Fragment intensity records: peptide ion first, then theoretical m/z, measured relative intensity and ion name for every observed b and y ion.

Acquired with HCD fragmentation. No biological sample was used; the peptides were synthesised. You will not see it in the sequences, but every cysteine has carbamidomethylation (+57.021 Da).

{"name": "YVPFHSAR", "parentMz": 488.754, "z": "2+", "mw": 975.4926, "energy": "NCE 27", "x": [175.119,235.627,246.156,263.139,309.161,333.188,357.688,360.192,407.222,470.247,617.315,644.319,714.368,813.437], "relInt": [1,5,1,8,3,3,100,1,3,10,4,1,46,1], "ann": ["y1","y4++","y2","b2","y5++","y3","y6++","b3","y7++","y4","y5","b5","y6","y7"]}

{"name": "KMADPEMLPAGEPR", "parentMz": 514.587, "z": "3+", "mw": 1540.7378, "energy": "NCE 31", "x": [175.119,260.143,272.172,313.666,331.180,336.655,370.208,401.214,402.175,446.207,458.236,458.717,507.243,529.273,543.260,626.326,641.808,672.302,739.410,803.343,870.450,916.427], "relInt": [4,1,23,55,1,1,2,1,1,8,16,1,1,23,1,100,1,29,3,42,1,11], "ann": ["y1","b2","y2","y6++","b3","b6++","y7++","y3","b7++","b4","y4","b8++","b9++","y5","b5","y6","y12++","b6","y7","b7","y8","b8"]}

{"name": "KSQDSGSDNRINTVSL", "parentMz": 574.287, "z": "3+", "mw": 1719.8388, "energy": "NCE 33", "x": [132.102,216.134,219.134,273.630,318.202,344.193,345.656,419.250,459.220,538.242,546.252,594.784,603.273,651.805,689.334,690.305,702.329,751.863,795.379,805.332,1075.476,1302.603], "relInt": [49,4,100,1,1,2,1,1,9,10,3,9,3,33,4,1,57,27,11,7,1,1], "ann": ["y1","b2","y2","b5++","y3","b3","b7++","y4","b4","b10++","b5","b11++","b6","b12++","y13++","b7","b13++","b14++","b15++","b8","b10","b12"]}

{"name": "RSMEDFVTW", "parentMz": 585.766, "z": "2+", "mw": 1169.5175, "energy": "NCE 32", "x": [205.097,306.145,483.721,619.250,766.319,865.387,966.435], "relInt": [93,94,11,85,84,100,43], "ann": ["y1","y2","b8++","b5","b6","b7","b8"]}

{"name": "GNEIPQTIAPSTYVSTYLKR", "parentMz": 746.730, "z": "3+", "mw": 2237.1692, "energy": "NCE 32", "x": [172.072,175.119,301.114,303.214,340.708,384.224,414.198,416.298,433.758,515.290,565.814,579.361,609.330,657.856,680.409,693.375,749.917,767.441,800.441,864.470,866.509,912.996,969.538,1021.531,1029.573,1130.620,1217.652,1314.705,1385.742,1498.826,1599.874], "relInt": [37,5,100,1,1,2,10,2,2,1,2,2,14,15,4,11,3,16,8,3,8,41,1,1,5,2,3,52,19,5,5], "ann": ["b2","y1","b3","y2","y5++","y6++","b4","y3","y7++","y8++","y9++","y4","y10++","y11++","y5","y12++","y13++","y6","y14++","y15++","y7","y16++","y17++","b10","y8","y9","y10","y11","y12","y13","y14"]}

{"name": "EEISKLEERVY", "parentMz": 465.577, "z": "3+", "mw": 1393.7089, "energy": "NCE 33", "x": [182.081,259.092,281.150,404.714,437.251,468.761,512.277,566.293,568.819,587.304,633.340,695.336,700.388,808.420,936.515,1023.547], "relInt": [7,6,2,1,11,38,100,44,28,1,4,63,1,88,7,9], "ann": ["y1","b2","y2","y6++","y3","y7++","y8++","y4","y9++","b5","y10++","y5","b6","y6","y7","y8"]}

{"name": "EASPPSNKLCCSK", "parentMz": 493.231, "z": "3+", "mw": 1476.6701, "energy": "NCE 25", "x": [147.113,201.087,288.119,394.175,398.196,455.218,498.734,547.260,554.206,595.786,639.302,667.290,674.821,1093.513], "relInt": [5,22,2,2,18,3,12,100,5,84,37,2,3,3], "ann": ["y1","b2","b3","y3","y6++","y7++","y8++","y9++","y4","y10++","y11++","y5","y12++","y9"]}

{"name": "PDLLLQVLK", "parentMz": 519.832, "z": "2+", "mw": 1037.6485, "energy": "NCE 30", "x": [147.113,213.087,260.197,326.171,359.265,439.255,487.324,552.339,600.408,680.398,713.492,779.466,826.576,941.603], "relInt": [50,100,24,54,18,21,19,14,65,20,51,15,65,80], "ann": ["y1","b2","y2","b3","y3","b4","y4","b5","y5","b6","y6","b7","y7","y8"]}

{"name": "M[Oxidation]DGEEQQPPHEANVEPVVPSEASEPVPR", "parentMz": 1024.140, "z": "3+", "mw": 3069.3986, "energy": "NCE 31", "x": [175.119,263.070,272.172,320.091,449.134,468.293,534.770,578.176,584.304,597.336,682.364,684.367,706.235,740.294,755.405,789.828,834.293,854.349,884.447,902.876,952.410,971.479,1068.532,1070.537,1119.063,1167.600,1266.669,1363.722,1492.764,1707.692], "relInt": [3,8,3,2,6,13,14,7,2,2,3,4,4,3,7,4,12,6,4,3,3,10,100,12,14,12,5,34,5,5], "ann": ["y1","b2","y2","b3","b4","y4","y10++","b5","y11++","y5","y13++","y6","b6","b13++","y7","b14++","b7","b15++","y8","b16++","b17++","y9","y10","y20++","y21++","y11","y12","y13","y14","b15"]}

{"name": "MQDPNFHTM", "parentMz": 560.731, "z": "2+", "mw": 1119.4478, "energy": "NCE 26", "x": [150.058,260.106,373.668,375.133,388.165,486.206,495.211,649.276,746.329,861.356,870.356,989.415], "relInt": [6,46,5,42,13,20,11,7,86,100,9,11], "ann": ["y1","b2","y6++","b3","y3","b8++","y8++","y5","y6","y7","b7","y8"]}